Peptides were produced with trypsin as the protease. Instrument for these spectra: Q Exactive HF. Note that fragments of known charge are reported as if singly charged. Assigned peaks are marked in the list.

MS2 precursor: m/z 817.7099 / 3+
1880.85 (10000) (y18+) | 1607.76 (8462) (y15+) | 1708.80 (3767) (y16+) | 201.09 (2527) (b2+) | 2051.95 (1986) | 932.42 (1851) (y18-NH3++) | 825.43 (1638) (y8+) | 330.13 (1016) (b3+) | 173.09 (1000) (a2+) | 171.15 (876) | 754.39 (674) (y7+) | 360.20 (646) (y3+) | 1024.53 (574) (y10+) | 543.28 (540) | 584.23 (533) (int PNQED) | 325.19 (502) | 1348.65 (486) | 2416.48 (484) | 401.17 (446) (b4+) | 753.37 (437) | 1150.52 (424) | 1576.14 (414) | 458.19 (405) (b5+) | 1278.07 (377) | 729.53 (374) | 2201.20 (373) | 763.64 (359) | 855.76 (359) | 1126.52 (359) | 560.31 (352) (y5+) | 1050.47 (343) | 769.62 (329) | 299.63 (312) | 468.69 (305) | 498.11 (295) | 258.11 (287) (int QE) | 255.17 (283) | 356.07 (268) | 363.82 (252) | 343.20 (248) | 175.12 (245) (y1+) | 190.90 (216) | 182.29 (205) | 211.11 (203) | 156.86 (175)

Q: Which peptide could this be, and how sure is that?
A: AEEAGIGDTPNQEDQAAGHVTQGR
Certainty: near certain

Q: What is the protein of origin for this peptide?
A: Microtubule-associated protein tau (Mapt, P10637), residues 92 to 115.

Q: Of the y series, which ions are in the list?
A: y1, y3, y5, y7, y8, y10, y15, y16 and y18.

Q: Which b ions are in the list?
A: b2, b3, b4 and b5.

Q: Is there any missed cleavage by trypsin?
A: None were missed.